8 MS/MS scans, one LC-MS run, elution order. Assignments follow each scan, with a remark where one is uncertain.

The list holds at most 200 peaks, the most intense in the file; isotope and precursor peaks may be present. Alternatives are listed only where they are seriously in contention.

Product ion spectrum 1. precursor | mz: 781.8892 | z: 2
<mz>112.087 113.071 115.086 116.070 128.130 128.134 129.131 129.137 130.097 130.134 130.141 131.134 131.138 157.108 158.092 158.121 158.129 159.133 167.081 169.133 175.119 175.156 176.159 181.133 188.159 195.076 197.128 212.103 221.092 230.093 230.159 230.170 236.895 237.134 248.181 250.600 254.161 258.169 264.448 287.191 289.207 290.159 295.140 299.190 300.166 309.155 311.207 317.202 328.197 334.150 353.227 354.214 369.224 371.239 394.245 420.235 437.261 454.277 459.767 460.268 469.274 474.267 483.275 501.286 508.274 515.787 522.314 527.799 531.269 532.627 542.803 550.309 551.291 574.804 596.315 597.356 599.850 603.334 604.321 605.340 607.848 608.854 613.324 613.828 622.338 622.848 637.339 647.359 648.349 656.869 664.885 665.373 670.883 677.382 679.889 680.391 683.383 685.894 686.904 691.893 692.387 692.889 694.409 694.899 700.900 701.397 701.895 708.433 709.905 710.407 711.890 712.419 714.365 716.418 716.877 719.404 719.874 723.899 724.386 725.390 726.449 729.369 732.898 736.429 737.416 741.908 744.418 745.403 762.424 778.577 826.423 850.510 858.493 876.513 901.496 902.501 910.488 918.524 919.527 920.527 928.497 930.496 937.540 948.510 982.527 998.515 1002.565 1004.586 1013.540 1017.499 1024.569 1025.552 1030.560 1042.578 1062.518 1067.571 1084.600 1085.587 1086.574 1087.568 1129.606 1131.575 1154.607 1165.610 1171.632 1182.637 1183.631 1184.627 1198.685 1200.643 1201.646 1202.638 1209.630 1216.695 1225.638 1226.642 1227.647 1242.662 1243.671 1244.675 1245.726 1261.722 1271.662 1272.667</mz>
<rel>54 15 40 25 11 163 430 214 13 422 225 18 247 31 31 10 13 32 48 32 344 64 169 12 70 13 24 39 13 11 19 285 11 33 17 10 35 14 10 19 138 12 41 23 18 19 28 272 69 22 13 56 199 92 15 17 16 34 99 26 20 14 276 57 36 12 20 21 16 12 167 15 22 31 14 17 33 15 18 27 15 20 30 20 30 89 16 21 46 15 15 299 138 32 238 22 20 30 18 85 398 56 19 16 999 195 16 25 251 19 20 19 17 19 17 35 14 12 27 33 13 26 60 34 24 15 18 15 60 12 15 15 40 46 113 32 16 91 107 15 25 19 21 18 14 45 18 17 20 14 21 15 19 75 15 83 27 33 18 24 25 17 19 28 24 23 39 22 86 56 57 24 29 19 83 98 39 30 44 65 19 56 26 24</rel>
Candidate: [TMT6plex]-SPS[Phospho]PRPNM[Oxidation]PVR 0.99
Modified residues: a TMT 6/10/11-plex tag on the N-terminus, phosphorylation on S3 and oxidation on M8 | Theoretical neutral mass: 1561.7639 Da | Bond coverage: 5 of 10 | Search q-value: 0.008 | Protein match: 3'-5' RNA helicase YTHDC2 (YTHDC2, Q9H6S0)
Peak identities:
175.119 y1 +R
371.239 y3 +PV
729.369 y6 +PNM[Oxidation]
982.527 y8 +PR
317.202 b1 +[TMT6plex]-S
157.108 y1-18
158.092 y1-17
353.227 y3-18
354.214 y3-17
454.277 y4-64
665.373 y6-64
918.524 y8-64
574.804 y10-98^2
483.275 b3-98
736.429 b5-98
474.267 b7-98^2
596.315 b9-98^2
289.207 a1
732.898 prec-98^2
112.087 immonium R-17
230.170 cleaved tag
128.130 reporter ion
128.134 reporter ion
129.131 reporter ion
129.137 reporter ion
130.134 reporter ion
130.141 reporter ion
131.134 reporter ion
131.138 reporter ion
919.527 y8-64 M+1
920.527 y8-64 M+2

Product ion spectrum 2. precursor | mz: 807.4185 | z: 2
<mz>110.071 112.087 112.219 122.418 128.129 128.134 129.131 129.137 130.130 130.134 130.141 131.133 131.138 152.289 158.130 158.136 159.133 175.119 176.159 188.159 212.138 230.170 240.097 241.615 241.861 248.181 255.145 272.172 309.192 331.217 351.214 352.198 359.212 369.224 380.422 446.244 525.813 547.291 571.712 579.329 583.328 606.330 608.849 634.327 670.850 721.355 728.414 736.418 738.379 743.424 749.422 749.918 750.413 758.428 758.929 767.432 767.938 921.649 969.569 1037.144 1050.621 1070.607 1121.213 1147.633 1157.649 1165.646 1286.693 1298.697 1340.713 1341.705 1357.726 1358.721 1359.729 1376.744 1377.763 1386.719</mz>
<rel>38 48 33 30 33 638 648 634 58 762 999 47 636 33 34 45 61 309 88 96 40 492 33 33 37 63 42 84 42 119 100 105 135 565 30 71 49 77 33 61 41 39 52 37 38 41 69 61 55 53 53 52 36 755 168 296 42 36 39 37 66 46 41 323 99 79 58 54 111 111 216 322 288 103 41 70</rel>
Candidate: [TMT6plex]-ESTSSK[TMT6plex]S[Phospho]PPR 0.99
Modified residues: a TMT 6/10/11-plex tag on the N-terminus, a TMT 6/10/11-plex tag on K6 and phosphorylation on S7 | Theoretical neutral mass: 1612.8227 Da | Bond coverage: 8 of 9 | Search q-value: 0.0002 | Protein match: General transcription factor II-I (GTF2I, P78347)
Peak identities:
175.119 y1 +R
272.172 y2 +P
369.224 y3 +P
359.212 b1 +[TMT6plex]-E
446.244 b2 +S
547.291 b3 +T
634.327 b4 +S
721.355 b5 +S
255.145 y2-17
351.214 y3-18
352.198 y3-17
969.569 y7-98
1070.607 y8-98
1157.649 y9-98
579.329 y9-98^2
1147.633 b7-98
331.217 a1
606.330 a4
758.428 prec-98^2
112.087 immonium R-17
230.170 cleaved tag
128.129 reporter ion
128.134 reporter ion
129.131 reporter ion
129.137 reporter ion
130.130 reporter ion
130.134 reporter ion
130.141 reporter ion
131.133 reporter ion
131.138 reporter ion
758.929 prec-98^2 M+1

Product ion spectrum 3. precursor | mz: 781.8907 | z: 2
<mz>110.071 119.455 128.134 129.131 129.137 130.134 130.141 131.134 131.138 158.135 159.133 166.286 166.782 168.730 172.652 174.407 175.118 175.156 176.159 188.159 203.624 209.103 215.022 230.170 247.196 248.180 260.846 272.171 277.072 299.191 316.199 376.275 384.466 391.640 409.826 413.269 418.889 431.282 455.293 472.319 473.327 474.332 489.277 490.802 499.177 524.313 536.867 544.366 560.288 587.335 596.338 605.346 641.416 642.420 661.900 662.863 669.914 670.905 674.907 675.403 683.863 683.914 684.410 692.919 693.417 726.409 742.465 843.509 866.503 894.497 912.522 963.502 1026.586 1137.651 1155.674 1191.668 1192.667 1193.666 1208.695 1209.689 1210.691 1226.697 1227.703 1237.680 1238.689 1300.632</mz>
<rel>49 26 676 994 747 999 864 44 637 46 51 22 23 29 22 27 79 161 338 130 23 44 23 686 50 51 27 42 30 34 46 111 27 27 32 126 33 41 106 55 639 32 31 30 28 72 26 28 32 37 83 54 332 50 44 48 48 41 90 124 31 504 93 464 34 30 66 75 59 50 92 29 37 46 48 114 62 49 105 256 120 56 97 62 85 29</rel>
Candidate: [TMT6plex]-S[Phospho]RS[Phospho]TTPAPK[TMT6plex] 0.85; else [TMT6plex]-S[Phospho]RST[Phospho]TPAPK[TMT6plex] 0.10
The doubt is over which residue is modified.
Modified residues: a TMT 6/10/11-plex tag on the N-terminus, phosphorylation on S1, phosphorylation on S3 and a TMT 6/10/11-plex tag on K9 | Theoretical neutral mass: 1561.7672 Da | Bond coverage: 6 of 8 | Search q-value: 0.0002 | Protein match: Serine/arginine repetitive matrix protein 2 (SRRM2, Q9UQ35)
Peak identities, assuming the first:
376.275 y1 +K[TMT6plex]
473.327 y2 +P
544.366 y3 +A
641.416 y4 +P
742.465 y5 +T
843.509 y6 +T
455.293 b2-98
230.170 cleaved tag
128.134 reporter ion
129.131 reporter ion
129.137 reporter ion
130.134 reporter ion
130.141 reporter ion
131.134 reporter ion
131.138 reporter ion
474.332 y2 M+1
642.420 y4 M+1

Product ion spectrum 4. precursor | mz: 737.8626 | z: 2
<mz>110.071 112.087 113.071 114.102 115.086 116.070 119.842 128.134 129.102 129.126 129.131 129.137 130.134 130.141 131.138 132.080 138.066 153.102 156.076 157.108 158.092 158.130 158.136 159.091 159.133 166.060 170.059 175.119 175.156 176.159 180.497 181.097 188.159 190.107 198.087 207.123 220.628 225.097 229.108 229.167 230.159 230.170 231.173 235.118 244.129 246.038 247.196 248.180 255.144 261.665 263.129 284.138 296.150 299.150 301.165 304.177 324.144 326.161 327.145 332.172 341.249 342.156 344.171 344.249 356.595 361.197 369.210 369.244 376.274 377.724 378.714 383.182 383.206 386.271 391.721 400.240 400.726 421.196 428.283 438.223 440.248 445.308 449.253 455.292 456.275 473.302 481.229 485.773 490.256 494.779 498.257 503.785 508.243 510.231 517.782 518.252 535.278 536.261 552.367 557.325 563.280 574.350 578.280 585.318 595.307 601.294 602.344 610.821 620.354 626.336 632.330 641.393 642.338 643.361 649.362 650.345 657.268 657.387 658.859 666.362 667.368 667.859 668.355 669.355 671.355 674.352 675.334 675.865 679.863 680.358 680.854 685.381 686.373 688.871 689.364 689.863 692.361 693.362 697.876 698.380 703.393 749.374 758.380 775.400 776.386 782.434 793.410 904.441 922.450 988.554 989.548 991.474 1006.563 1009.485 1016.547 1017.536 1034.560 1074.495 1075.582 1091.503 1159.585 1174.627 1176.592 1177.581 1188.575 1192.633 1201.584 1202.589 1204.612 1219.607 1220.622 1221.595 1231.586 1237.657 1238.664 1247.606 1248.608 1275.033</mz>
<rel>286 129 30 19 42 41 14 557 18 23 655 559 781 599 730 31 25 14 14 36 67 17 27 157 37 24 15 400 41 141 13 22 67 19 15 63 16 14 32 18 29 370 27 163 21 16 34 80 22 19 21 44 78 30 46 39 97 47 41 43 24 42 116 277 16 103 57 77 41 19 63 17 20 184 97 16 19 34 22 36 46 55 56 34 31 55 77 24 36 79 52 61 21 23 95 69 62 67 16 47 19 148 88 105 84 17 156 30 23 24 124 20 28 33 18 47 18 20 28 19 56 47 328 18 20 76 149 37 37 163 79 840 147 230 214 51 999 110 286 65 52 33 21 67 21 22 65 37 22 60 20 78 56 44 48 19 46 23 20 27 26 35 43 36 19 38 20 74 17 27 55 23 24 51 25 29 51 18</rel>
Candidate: [TMT6plex]-RSET[Phospho]PPHWR 0.99
Modified residues: a TMT 6/10/11-plex tag on the N-terminus and phosphorylation on T4 | Theoretical neutral mass: 1473.7081 Da | Bond coverage: 8 of 8 | Protein match: Peptidyl-prolyl cis-trans isomerase G (PPIG, Q13427)
Peak identities:
175.119 y1 +R
361.197 y2 +W
498.257 y3 +H
595.307 y4 +P
692.361 y5 +P
386.271 b1 +[TMT6plex]-R
473.302 b2 +S
602.344 b3 +E
157.108 y1-18
158.092 y1-17
344.171 y2-17
481.229 y3-17
578.280 y4-17
675.334 y5-17
775.400 y6-98
904.441 y7-98
991.474 y8-98
455.292 b2-18
456.275 b2-17
585.318 b3-17
685.381 b4-98
782.434 b5-98
391.721 b5-98^2
440.248 b6-98^2
1016.547 b7-98
445.308 a2
574.350 a3
688.871 prec-98^2
207.123 internal PH-28
235.118 internal PH
296.150 internal HW-28
324.144 internal HW
332.172 internal PPH
421.196 internal PHW
518.252 internal PPHW
110.071 immonium H
112.087 immonium R-17
159.091 immonium W
230.170 cleaved tag
128.134 reporter ion
129.126 reporter ion
129.131 reporter ion
129.137 reporter ion
130.134 reporter ion
130.141 reporter ion
131.138 reporter ion
231.173 cleaved tag M+1
693.362 y5 M+1

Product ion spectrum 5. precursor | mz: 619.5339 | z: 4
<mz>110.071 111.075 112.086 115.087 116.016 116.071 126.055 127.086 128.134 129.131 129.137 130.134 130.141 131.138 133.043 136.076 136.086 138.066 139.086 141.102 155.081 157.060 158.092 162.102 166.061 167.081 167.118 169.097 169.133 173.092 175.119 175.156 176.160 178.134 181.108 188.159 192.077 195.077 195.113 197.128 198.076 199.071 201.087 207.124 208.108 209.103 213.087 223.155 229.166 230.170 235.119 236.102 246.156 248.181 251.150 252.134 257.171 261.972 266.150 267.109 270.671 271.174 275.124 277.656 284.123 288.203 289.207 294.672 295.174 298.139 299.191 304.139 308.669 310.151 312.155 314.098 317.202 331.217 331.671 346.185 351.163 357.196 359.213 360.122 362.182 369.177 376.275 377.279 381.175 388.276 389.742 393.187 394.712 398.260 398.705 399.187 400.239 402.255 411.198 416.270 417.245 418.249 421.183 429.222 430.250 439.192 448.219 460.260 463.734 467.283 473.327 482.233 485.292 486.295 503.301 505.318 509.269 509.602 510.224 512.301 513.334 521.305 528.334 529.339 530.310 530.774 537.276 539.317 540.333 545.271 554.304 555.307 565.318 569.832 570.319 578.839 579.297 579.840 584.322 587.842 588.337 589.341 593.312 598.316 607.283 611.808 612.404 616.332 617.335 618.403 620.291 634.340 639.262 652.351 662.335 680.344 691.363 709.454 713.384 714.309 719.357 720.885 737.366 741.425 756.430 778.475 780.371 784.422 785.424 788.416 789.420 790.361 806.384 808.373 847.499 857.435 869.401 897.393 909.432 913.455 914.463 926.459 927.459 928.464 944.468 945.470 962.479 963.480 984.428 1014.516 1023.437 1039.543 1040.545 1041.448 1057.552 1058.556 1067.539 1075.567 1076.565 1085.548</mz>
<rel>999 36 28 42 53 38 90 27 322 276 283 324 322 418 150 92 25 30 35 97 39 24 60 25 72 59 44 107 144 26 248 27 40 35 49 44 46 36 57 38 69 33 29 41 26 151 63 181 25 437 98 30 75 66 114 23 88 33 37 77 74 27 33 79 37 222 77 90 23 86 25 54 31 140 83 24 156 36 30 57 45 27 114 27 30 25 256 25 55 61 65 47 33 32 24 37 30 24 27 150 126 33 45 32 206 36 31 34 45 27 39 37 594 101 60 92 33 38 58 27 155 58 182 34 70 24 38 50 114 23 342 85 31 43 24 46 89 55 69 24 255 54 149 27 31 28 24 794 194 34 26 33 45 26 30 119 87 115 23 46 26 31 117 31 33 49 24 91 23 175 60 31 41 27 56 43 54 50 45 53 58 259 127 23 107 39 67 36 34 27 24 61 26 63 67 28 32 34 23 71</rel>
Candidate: [TMT6plex]-SVS[Phospho]MPAETAHISS[Phospho]PHHELR 0.85; else [TMT6plex]-SVS[Phospho]MPAETAHIS[Phospho]SPHHELR 0.05
The doubt is over which residue is modified.
Modified residues: a TMT 6/10/11-plex tag on the N-terminus, phosphorylation on S3 and phosphorylation on S13 | Theoretical neutral mass: 2474.1018 Da | Bond coverage: 9 of 18 | Protein match: Inactive rhomboid protein 1 (RHBDF1, Q96CC6)
Peak identities, assuming the first:
175.119 y1 +R
288.203 y2 +L
417.245 y3 +E
554.304 y4 +H
277.656 y4^2
691.363 y5 +H
346.185 y5^2
788.416 y6 +P
394.712 y6^2
317.202 b1 +[TMT6plex]-S
416.270 b2 +V
714.309 b4 +S[Phospho]M
158.092 y1-17
537.276 y4-17
857.435 y7-98
429.222 y7-98^2
944.468 y8-98
1057.552 y9-98
398.260 b2-18
485.292 b3-98
616.332 b4-98
713.384 b5-98
784.422 b6-98
1014.516 b8-98
1085.548 b9-98
611.808 b10-98^2
388.276 a2
141.102 internal PA-28
155.081 internal TA-18
169.097 internal PA
173.092 internal TA
181.108 internal AH-28
201.087 internal AE
207.124 internal PH-28
209.103 internal AH
223.155 internal HI-28
235.119 internal PH
251.150 internal HI
267.109 internal HE
275.124 internal HH
298.139 internal PAE
310.151 internal TAH
399.187 internal PAET
439.192 internal ETAH
607.283 internal PAETAH
110.071 immonium H
112.086 immonium R-17
230.170 cleaved tag
128.134 reporter ion
129.131 reporter ion
129.137 reporter ion
130.134 reporter ion
130.141 reporter ion
131.138 reporter ion
111.075 immonium H M+1
289.207 y2 M+1
418.249 y3 M+1
486.295 b3-98 M+1
555.307 y4 M+1
617.335 b4-98 M+1
785.424 b6-98 M+1
789.420 y6 M+1
945.470 y8-98 M+1
1058.556 y9-98 M+1

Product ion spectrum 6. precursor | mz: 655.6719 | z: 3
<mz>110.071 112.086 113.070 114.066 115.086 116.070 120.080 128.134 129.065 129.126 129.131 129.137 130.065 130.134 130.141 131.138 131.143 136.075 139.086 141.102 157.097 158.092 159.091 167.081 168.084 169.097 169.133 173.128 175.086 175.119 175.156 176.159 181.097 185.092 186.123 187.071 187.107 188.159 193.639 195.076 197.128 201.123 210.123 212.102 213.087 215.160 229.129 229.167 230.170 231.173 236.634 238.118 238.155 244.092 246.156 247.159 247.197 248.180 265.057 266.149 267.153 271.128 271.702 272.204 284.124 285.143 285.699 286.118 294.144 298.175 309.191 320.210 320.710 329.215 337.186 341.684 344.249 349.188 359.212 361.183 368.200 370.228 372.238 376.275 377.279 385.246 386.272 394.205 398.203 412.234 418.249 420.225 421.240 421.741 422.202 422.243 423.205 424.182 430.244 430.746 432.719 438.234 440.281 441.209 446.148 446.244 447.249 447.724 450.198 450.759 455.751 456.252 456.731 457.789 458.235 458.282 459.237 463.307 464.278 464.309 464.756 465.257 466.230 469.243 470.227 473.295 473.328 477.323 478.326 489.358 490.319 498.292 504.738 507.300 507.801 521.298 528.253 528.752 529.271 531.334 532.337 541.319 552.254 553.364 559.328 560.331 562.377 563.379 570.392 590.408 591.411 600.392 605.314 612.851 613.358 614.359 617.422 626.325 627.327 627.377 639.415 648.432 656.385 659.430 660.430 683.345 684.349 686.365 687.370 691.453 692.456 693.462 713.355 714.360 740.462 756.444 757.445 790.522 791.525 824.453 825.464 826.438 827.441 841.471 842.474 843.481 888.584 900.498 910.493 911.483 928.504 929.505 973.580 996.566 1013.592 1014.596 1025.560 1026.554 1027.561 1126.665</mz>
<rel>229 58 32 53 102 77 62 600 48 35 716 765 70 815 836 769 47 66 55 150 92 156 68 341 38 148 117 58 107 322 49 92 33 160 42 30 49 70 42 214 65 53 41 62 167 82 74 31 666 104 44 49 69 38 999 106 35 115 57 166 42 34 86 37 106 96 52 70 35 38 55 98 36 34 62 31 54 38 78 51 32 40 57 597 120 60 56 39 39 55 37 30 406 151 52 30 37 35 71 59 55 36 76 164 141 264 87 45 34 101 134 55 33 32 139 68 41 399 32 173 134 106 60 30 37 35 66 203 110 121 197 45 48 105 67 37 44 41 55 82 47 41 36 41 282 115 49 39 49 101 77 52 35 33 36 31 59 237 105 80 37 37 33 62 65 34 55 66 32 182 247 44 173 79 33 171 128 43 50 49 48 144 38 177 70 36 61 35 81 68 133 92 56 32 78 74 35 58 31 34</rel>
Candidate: [TMT6plex]-RALS[Phospho]SDSILSPAPDAR 0.90; else [TMT6plex]-RALSS[Phospho]DSILSPAPDAR 0.10
The doubt is over which residue is modified.
Modified residues: a TMT 6/10/11-plex tag on the N-terminus and phosphorylation on S4 | Theoretical neutral mass: 1963.9931 Da | Bond coverage: 11 of 15 | Protein match: Mitotic interactor and substrate of PLK1 (MISP, Q8IVT2)
Peak identities, assuming the first:
175.119 y1 +R
246.156 y2 +A
361.183 y3 +D
181.097 y3^2
458.235 y4 +P
529.271 y5 +A
626.325 y6 +P
713.355 y7 +S
826.438 y8 +L
1026.554 y10 +SI
386.272 b1 +[TMT6plex]-R
193.639 b1^2
570.392 b3 +AL
285.699 b3^2
470.227 b6^2 +S[Phospho]SD
158.092 y1-17
229.129 y2-17
441.209 y4-17
440.281 b2-17
553.364 b3-17
639.415 b4-98
320.210 b4-98^2
841.471 b6-98
421.240 b6-98^2
928.504 b7-98
464.756 b7-98^2
504.738 b7-18^2
521.298 b8-98^2
266.149 internal PAP
284.124 internal APD
298.175 internal LSP
112.086 immonium R-17
230.170 cleaved tag
128.134 reporter ion
129.126 reporter ion
129.131 reporter ion
129.137 reporter ion
130.134 reporter ion
130.141 reporter ion
131.138 reporter ion
131.143 reporter ion
231.173 cleaved tag M+1
247.159 y2 M+1
267.153 internal PAP M+1
320.710 b4-98^2 M+1
421.741 b6-98^2 M+1
422.243 b6-98^2 M+2
459.237 y4 M+1
465.257 b7-98^2 M+1
627.327 y6 M+1
714.360 y7 M+1
827.441 y8 M+1
842.474 b6-98 M+1
843.481 b6-98 M+2
929.505 b7-98 M+1
1027.561 y10 M+1

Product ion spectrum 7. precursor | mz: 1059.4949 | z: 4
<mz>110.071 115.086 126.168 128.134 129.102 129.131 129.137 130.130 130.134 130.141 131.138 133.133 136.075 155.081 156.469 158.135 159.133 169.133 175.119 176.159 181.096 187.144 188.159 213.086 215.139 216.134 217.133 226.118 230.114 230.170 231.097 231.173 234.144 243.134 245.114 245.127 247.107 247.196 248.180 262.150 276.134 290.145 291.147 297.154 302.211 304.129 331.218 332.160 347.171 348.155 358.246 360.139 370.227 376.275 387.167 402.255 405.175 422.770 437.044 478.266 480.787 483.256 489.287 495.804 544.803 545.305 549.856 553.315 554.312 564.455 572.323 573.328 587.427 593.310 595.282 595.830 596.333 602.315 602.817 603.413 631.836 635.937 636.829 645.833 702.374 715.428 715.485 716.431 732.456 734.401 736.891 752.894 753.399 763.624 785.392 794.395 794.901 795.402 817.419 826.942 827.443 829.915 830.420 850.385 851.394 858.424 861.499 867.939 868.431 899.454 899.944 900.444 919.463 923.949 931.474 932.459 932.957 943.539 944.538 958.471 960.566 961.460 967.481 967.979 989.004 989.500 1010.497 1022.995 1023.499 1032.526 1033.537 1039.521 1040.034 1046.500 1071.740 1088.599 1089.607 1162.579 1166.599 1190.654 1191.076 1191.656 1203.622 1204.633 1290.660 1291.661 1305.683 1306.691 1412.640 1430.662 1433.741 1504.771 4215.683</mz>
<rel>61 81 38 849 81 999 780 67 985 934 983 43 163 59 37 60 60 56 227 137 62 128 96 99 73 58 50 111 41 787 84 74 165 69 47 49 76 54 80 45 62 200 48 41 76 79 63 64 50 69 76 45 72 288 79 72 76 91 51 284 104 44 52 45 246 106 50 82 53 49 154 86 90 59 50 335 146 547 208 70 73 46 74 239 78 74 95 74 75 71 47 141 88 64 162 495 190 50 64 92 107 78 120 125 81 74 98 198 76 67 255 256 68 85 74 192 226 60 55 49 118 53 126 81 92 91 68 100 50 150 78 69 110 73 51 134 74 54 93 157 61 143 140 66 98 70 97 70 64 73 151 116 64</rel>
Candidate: [TMT6plex]-K[TMT6plex]QEEDDSLS[Phospho]DAGT[Phospho]YTIETEAQDTEVEEARK[TMT6plex] 0.65; else [TMT6plex]-K[TMT6plex]QEEDDSLS[Phospho]DAGTYT[Phospho]IETEAQDTEVEEARK[TMT6plex] 0.25; else [TMT6plex]-K[TMT6plex]QEEDDSLS[Phospho]DAGTY[Phospho]TIETEAQDTEVEEARK[TMT6plex] 0.05
The doubt is over which residue is modified.
Protein match: Centrosomal protein of 170 kDa protein B (CEP170B, Q9Y4F5)
Peak identities, assuming the first:
376.275 y1 +K[TMT6plex]
603.413 y3 +AR
302.211 y3^2
732.456 y4 +E
861.499 y5 +E
960.566 y6 +V
480.787 y6^2
1190.654 y8 +TE
595.830 y8^2
1305.683 y9 +D
1433.741 y10 +Q
1504.771 y11 +A
752.894 y11^2
817.419 y12^2 +E
867.939 y13^2 +T
932.459 y14^2 +E
989.004 y15^2 +I
1039.521 y16^2 +T
587.427 b1 +[TMT6plex]-K[TMT6plex]
715.485 b2 +Q
358.246 b2^2
422.770 b3^2 +E
1088.599 b5 +ED
544.803 b5^2
1203.622 b6 +D
602.315 b6^2
1290.660 b7 +S
645.833 b7^2
702.374 b8^2 +L
715.428 y4-17
943.539 y6-17
923.949 y14-17^2
1162.579 y18-98^2
1191.076 y19-98^2
593.310 b6-18^2
636.829 b7-18^2
736.891 b9-98^2
794.395 b10-98^2
829.915 b11-98^2
858.424 b12-98^2
187.144 internal TI-28
213.086 internal ET-18
215.139 internal TI
231.097 internal ET
243.134 internal IE
360.139 internal ETE
136.075 immonium Y
230.170 cleaved tag
128.134 reporter ion
129.131 reporter ion
129.137 reporter ion
130.130 reporter ion
130.134 reporter ion
130.141 reporter ion
131.138 reporter ion
231.173 cleaved tag M+1
545.305 b5^2 M+1
596.333 y8^2 M+1
602.817 b6^2 M+1
753.399 y11^2 M+1
794.901 b10-98^2 M+1
795.402 b10-98^2 M+2
830.420 b11-98^2 M+1
932.957 y14^2 M+1
944.538 y6-17 M+1
989.500 y15^2 M+1
1089.607 b5 M+1
1191.656 y8 M+1
1204.633 b6 M+1
1291.661 b7 M+1
1306.691 y9 M+1

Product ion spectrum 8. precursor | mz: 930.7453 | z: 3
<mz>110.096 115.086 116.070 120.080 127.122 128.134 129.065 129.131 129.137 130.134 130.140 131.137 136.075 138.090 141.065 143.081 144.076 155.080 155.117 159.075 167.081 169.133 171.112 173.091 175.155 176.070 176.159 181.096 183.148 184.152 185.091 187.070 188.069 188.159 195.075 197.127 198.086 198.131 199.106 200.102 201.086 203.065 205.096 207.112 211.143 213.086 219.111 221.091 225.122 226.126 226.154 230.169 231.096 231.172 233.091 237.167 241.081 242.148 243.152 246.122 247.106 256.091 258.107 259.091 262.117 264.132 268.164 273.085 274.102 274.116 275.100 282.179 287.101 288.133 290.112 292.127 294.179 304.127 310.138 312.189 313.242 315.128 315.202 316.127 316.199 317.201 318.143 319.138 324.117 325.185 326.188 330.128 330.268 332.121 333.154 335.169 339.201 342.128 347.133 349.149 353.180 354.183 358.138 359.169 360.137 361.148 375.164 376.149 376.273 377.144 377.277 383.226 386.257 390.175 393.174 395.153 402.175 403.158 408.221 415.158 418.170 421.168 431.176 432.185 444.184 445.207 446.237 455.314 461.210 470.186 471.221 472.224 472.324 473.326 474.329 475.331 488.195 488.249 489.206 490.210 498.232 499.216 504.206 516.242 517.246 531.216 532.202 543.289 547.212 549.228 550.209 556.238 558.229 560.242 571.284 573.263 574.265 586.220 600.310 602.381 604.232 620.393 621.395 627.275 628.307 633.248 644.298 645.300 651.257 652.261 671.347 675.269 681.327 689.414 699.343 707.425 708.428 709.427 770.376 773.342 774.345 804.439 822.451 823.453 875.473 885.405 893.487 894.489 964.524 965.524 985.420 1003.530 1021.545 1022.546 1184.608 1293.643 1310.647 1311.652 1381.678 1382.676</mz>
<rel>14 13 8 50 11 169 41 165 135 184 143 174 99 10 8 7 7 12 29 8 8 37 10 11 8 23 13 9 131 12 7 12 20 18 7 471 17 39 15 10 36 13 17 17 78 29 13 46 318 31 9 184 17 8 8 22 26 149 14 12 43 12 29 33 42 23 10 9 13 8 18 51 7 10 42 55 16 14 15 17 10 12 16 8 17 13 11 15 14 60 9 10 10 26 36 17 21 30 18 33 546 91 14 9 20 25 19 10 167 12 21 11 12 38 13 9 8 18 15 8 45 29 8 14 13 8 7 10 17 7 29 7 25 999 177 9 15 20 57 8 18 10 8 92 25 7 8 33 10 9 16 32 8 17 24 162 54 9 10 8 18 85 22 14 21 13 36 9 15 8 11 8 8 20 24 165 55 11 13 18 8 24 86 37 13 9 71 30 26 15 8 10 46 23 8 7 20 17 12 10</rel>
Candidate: [Acetyl]-S[Phospho]LQYGAEET[Phospho]PLAGSYGAADSFPK[TMT6plex] 0.55; else [Acetyl]-S[Phospho]LQYGAEETPLAGS[Phospho]YGAADSFPK[TMT6plex] 0.40
The doubt is over which residue is modified.
Protein match: Ras-related GTP-binding protein C (RRAGC, Q9HB90)
Peak identities, assuming the first:
376.273 y1 +K[TMT6plex]
473.326 y2 +P
237.167 y2^2
620.393 y3 +F
707.425 y4 +S
822.451 y5 +D
893.487 y6 +A
964.524 y7 +A
1021.545 y8 +G
1184.608 y9 +Y
455.314 y2-18
602.381 y3-18
689.414 y4-18
804.439 y5-18
875.473 y6-18
1003.530 y8-18
1310.647 y11-18
1381.678 y12-18
225.122 b2-98
353.180 b3-98
516.242 b4-98
573.263 b5-98
644.298 b6-98
773.342 b7-98
115.086 internal AA-28
129.065 internal GA
143.081 internal AA
159.075 internal AD-28
173.091 internal AE-28
183.148 internal PL-28
187.070 internal AD
200.102 internal GAA
201.086 internal AE
203.065 internal DS
211.143 internal PL
221.091 internal YG
231.096 internal EE-28
241.081 internal EE-18
242.148 internal LQ
256.091 internal ADS-18
258.107 internal GAE
259.091 internal EE
264.132 internal QY-28
274.102 internal ADS
282.179 internal PLA
292.127 internal QY
315.128 internal GAAD
330.128 internal AEE
339.201 internal PLAG
349.149 internal QYG
421.168 internal YGAE
120.080 immonium F
136.075 immonium Y
230.169 cleaved tag
127.122 reporter ion
128.134 reporter ion
129.131 reporter ion
129.137 reporter ion
130.134 reporter ion
130.140 reporter ion
131.137 reporter ion
184.152 internal PL-28 M+1
226.126 b2-98 M+1
231.172 cleaved tag M+1
243.152 internal LQ M+1
354.183 b3-98 M+1
377.277 y1 M+1
474.329 y2 M+1
475.331 y2 M+2
517.246 b4-98 M+1
574.265 b5-98 M+1
621.395 y3 M+1
645.300 b6-98 M+1
708.428 y4 M+1
709.427 y4 M+2
774.345 b7-98 M+1
823.453 y5 M+1
894.489 y6 M+1
965.524 y7 M+1
1022.546 y8 M+1
1311.652 y11-18 M+1
1382.676 y12-18 M+1

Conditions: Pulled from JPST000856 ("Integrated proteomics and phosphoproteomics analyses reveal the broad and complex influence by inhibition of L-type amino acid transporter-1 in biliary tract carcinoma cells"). Sample: Homo sapiens. Protein cleavage by trypsin. Instrument: Q Exactive.